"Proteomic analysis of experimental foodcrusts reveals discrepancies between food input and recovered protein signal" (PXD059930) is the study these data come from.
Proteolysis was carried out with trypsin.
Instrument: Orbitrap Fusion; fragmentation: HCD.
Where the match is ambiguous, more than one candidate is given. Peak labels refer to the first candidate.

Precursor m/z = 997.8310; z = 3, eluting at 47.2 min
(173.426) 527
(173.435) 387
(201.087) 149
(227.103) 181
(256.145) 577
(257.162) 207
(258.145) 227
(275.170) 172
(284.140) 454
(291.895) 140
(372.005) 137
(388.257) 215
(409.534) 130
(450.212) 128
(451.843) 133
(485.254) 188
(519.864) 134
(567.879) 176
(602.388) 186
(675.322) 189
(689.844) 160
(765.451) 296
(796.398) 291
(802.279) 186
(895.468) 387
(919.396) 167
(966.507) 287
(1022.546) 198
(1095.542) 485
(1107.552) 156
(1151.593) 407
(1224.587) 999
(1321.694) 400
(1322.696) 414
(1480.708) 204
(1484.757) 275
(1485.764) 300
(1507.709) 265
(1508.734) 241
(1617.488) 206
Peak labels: 275.170 = y_2+ | 388.257 = y_3+ | 602.388 = y_5+ | 765.451 = y_6+ | 1022.546 = y_8+ | 1151.593 = y_9+ | 1321.694 = y_11+ | 1484.757 = y_12+ | 485.254 = b_4+ | 796.398 = b_7+ | 895.468 = b_8+ | 966.507 = b_9+ | 1095.542 = b_10+ | 1224.587 = b_11+ | 1507.709 = b_13+ | 257.162 = y_2-H2O+ | 258.145 = y_2-NH3+ | 201.087 = int AE | 227.103 = int EP | 256.145 = int PW-CO | 284.140 = int PW | 1322.696 = y_11+ 13C | 1485.764 = y_12+ 13C
Peptide call: IFSHPDVVAEEPWYGIEQEYTLLQK [0.75]; IFSHPDVAVEEPWYGIEQEYTLLQK [0.25]
Different peptides fit this precursor.
Neutral mass: 2990.471 Da